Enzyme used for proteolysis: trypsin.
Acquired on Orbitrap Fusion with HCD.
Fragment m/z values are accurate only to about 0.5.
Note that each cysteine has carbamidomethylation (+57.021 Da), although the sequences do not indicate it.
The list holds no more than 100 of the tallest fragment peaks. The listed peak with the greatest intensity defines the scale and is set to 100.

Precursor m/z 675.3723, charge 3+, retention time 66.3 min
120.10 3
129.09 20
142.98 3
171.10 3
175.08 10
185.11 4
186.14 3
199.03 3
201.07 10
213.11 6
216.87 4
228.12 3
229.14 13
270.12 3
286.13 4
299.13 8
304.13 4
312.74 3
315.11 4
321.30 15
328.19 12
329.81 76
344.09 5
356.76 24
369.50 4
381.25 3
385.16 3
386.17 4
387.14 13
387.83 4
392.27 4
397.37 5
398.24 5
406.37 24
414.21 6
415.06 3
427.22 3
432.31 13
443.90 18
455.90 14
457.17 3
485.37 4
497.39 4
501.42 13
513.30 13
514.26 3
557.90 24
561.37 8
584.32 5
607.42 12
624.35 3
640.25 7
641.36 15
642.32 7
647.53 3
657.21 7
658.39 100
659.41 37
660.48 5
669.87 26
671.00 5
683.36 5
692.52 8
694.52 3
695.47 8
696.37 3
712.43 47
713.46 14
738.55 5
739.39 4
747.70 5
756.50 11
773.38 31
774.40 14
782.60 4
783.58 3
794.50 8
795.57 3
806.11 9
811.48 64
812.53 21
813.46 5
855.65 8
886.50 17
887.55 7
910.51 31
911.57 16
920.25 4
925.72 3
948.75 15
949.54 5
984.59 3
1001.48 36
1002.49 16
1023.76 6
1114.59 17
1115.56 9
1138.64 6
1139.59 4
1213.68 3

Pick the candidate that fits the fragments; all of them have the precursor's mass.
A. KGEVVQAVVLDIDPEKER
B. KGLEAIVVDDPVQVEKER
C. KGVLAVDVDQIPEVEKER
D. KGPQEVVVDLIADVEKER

Option: A; peptide: KGEVVQAVVLDIDPEKER.

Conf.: 99%
Ions assigned:
175.08  y1
286.13  y2-18
304.13  y2
315.11  b3
321.30  b6(2+)
329.81  y5(2+)
356.76  b7(2+)
387.14  y6(2+)
406.37  b8(2+)
414.21  b4
432.31  y3
443.90  y7(2+)
455.90  b9(2+)
501.42  y8(2+)
513.30  b5
514.26  b5+i
557.90  y9(2+)
561.37  y4
607.42  y10(2+)
624.35  b6-17
641.36  b6
642.32  b6+i
658.39  y5
659.41  y5+i
692.52  y12(2+)
712.43  b7
713.46  b7+i
756.50  y13(2+)
773.38  y6
774.40  y6+i
794.50  b8-17
795.57  b8-17+i
806.11  y14(2+)
811.48  b8
812.53  b8+i
855.65  y15(2+)
886.50  y7
887.55  y7+i
910.51  b9
911.57  b9+i
948.75  y17(2+)
1001.48  y8
1002.49  y8+i
1023.76  b10
1114.59  y9
1115.56  y9+i
1138.64  b11
1139.59  b11+i
1213.68  y10